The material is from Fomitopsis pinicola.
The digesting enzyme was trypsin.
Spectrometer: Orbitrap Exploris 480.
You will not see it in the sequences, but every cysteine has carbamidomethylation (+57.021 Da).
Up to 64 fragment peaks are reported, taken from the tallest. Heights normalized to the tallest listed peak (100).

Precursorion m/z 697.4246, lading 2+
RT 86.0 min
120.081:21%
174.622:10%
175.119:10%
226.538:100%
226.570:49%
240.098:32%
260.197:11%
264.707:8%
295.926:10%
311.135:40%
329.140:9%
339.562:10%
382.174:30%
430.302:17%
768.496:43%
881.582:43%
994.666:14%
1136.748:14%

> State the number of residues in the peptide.
14 amino acid residues.

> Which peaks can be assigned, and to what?
881.58 = y9; 768.50 = y8; 311.14 = b3-18; 240.10 = b2-18; 382.17 = b4-18; 430.30 = y4; 994.67 = y10; 1136.75 = y12; 260.20 = y2

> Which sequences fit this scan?
EQAALLAGPIGLLK [99%]

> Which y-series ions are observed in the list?
y2, y4, y8, y9, y10 and y12.

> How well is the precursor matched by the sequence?
Using the theoretical m/z of 697.4243, one obtains an error of +0.4 ppm.

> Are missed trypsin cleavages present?
None.